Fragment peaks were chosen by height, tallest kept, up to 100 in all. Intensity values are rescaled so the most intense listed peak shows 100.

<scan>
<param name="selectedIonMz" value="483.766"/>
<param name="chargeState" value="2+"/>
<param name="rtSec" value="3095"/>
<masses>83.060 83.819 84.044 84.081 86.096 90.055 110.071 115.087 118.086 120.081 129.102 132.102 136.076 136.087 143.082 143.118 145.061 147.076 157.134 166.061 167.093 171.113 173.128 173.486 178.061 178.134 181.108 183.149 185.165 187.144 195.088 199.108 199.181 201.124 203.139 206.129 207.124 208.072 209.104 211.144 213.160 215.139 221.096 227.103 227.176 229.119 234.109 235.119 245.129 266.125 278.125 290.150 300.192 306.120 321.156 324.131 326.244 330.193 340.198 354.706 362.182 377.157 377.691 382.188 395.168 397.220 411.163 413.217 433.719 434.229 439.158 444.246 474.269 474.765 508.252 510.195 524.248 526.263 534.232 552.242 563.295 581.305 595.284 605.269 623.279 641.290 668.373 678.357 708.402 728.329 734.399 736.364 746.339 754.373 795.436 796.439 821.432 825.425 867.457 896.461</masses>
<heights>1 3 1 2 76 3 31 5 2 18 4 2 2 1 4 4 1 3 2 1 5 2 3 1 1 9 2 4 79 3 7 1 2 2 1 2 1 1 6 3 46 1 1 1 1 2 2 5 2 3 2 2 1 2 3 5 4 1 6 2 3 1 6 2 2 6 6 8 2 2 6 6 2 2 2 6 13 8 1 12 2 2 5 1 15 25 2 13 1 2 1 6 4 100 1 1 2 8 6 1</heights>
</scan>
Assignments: 132.102 (y1 +I); 203.139 (y2 +A); 340.198 (y3 +H); 397.220 (y4 +G); 526.263 (y5 +E); 641.290 (y6 +D); 754.373 (y7 +L); 377.691 (y7++); 867.457 (y8 +I); 434.229 (y8++); 213.160 (b2 +VI); 326.244 (b3 +L); 508.252 (y5-H2O); 623.279 (y6-H2O); 736.364 (y7-H2O); 185.165 (a2); 474.765 (precursor-H2O++); 167.093 (int GH-CO); 181.108 (int HA-CO); 195.088 (int GH); 199.181 (int IL-CO); 201.124 (int LD-CO); 209.104 (int HA); 227.176 (int IL); 229.119 (int LD); 266.125 (int GHA); 306.120 (int EGH-H2O); 324.131 (int EGH); 395.168 (int EGHA); 439.158 (int DEGH); 84.044 (imm. E-H2O); 86.096 (imm. L/I); 110.071 (imm. H)
Top candidate: VILDEGHAI
Probability: 0.99
Lower-ranked matches: n/a
Modified residues: none
Theoretical neutral mass: 965.5182 Da
Intensity explained: 68%
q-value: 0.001
Protein: Helicase-like transcription factor (HLTF, Q14527)
Location: 554-562
Protein's organism: Homo sapiens
Neutral mass: 965.517 Da
Order not shown by the fragments: none

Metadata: Organism of origin: Homo sapiens. Conditions of this sample: run type: fraction series; strain: SK-N-MC expressing HLA-A*02:01; material: cells; health: Ewing sarcoma; treatment: interferon gamma; dose: 100 IU/mL; time: 24 h; extract: HLA class I peptides (bb7.2 immunoprecipitation); fraction: 7. The peptides were analyzed without enzymatic digestion. The measurements used Orbitrap Fusion as the mass spectrometer and HCD for fragmentation.